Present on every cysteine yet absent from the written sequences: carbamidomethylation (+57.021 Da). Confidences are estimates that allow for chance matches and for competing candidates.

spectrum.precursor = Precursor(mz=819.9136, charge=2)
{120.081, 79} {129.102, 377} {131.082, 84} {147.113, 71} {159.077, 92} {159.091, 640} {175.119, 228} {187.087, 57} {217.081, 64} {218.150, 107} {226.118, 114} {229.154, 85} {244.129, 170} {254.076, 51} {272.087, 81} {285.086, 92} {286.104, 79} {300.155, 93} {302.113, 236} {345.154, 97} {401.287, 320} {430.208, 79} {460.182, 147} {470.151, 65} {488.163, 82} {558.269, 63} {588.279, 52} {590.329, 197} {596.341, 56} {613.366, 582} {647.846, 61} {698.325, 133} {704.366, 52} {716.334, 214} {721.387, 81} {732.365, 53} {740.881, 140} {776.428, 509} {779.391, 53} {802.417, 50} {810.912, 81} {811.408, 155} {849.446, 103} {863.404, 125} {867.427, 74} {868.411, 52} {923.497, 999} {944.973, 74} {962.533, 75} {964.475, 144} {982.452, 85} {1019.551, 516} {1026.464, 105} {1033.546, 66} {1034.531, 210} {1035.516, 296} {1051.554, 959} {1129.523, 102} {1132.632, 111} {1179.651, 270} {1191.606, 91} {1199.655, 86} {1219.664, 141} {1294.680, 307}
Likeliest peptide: SAWDKQFYPDLIR
Match probability: 99%
Modifications: none
Molecular formula: C77H111N19O21
Calculated mass: 1637.8202 Da
Mass error: -4.6 ppm
Backbone bonds with an ion: 9 of 12
Neutral mass: 1637.813 Da
Fragment ions:
{120.081, 79}[immonium F] {129.102, 377}[?] {131.082, 84}[a2] {147.113, 71}[?] {159.077, 92}[b2] {159.091, 640}[immonium W] {175.119, 228}[y1] {187.087, 57}[?] {217.081, 64}[?] {218.150, 107}[?] {226.118, 114}[?] {229.154, 85}[?] {244.129, 170}[DK internal] {254.076, 51}[?] {272.087, 81}[?] {285.086, 92}[?] {286.104, 79}[?] {300.155, 93}[?] {302.113, 236}[WD internal] {345.154, 97}[b3] {401.287, 320}[y3] {430.208, 79}[WDK internal] {460.182, 147}[b4] {470.151, 65}[?] {488.163, 82}[?] {558.269, 63}[WDKQ internal] {588.279, 52}[b5] {590.329, 197}[y9^2] {596.341, 56}[y5-NH3] {613.366, 582}[y5] {647.846, 61}[y10^2] {698.325, 133}[b6-H2O] {704.366, 52}[?] {716.334, 214}[b6] {721.387, 81}[?] {732.365, 53}[y11-NH3^2] {740.881, 140}[y11^2] {776.428, 509}[y6] {779.391, 53}[?] {802.417, 50}[?] {810.912, 81}[parent-H2O^2] {811.408, 155}[parent-NH3^2] {849.446, 103}[?] {863.404, 125}[b7] {867.427, 74}[?] {868.411, 52}[?] {923.497, 999}[y7] {944.973, 74}[?] {962.533, 75}[?] {964.475, 144}[?] {982.452, 85}[?] {1019.551, 516}[?] {1026.464, 105}[b8] {1033.546, 66}[y8-H2O] {1034.531, 210}[y8-NH3] {1035.516, 296}[?] {1051.554, 959}[y8] {1129.523, 102}[?] {1132.632, 111}[?] {1179.651, 270}[y9] {1191.606, 91}[?] {1199.655, 86}[?] {1219.664, 141}[?] {1294.680, 307}[y10]

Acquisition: The analysed material came from Homo sapiens. Precursor fragmentation: HCD.